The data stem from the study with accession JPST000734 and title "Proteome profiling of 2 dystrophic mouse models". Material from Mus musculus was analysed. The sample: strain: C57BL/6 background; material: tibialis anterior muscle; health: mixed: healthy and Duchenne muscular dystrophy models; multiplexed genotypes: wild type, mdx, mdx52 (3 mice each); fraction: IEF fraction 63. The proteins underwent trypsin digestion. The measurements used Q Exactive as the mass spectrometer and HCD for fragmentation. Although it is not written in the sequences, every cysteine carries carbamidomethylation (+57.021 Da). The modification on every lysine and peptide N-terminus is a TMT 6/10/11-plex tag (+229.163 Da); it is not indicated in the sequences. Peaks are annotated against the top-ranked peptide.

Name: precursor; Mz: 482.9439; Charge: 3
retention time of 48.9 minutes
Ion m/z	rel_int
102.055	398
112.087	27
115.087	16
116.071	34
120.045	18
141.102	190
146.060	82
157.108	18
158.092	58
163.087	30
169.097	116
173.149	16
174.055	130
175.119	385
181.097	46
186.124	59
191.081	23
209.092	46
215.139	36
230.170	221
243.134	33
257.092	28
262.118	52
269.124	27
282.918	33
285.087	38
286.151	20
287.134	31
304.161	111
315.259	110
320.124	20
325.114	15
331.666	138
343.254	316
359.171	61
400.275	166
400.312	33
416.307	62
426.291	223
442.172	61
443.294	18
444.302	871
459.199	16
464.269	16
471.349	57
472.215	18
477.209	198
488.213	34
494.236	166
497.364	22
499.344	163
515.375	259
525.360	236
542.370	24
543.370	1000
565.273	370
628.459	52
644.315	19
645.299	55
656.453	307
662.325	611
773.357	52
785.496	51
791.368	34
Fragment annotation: y1 at 175.119; y2 at 304.161; y3 at 494.236; y4 at 565.273; y5 at 662.325; y5++ at 331.666; y6 at 791.368; b1 at 343.254; b2 at 444.302; b3 at 543.370; b4 at 656.453; b5 at 785.496; y1-H2O at 157.108; y1-NH3 at 158.092; y2-H2O at 286.151; y2-NH3 at 287.134; y3-NH3 at 477.209; y5-H2O at 644.315; y5-NH3 at 645.299; y6-H2O at 773.357; b2-H2O at 426.291; b3-H2O at 525.360; a1 at 315.259; a2 at 416.307; a3 at 515.375; a4 at 628.459; PA-CO internal at 141.102; PA internal at 169.097; IE-CO internal at 215.139; IE internal at 243.134; AW[+3.9949] internal at 262.118; W[+3.9949]E internal at 320.124; PAW[+3.9949] internal at 359.171; EPAW[+3.9949] internal at 488.213; E immonium at 102.055; R-NH3 immonium at 112.087; cleaved tag at 230.170
Sequences that fit:
1. LTVIEPAW[+3.9949]ER | very likely
Precursor mass error: +1.2 ppm; Matched intensity: 85%; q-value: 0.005; Protein: Titin (Ttn, A2ASS6); Protein positions: 9628-9637; Stretches of unproven order: none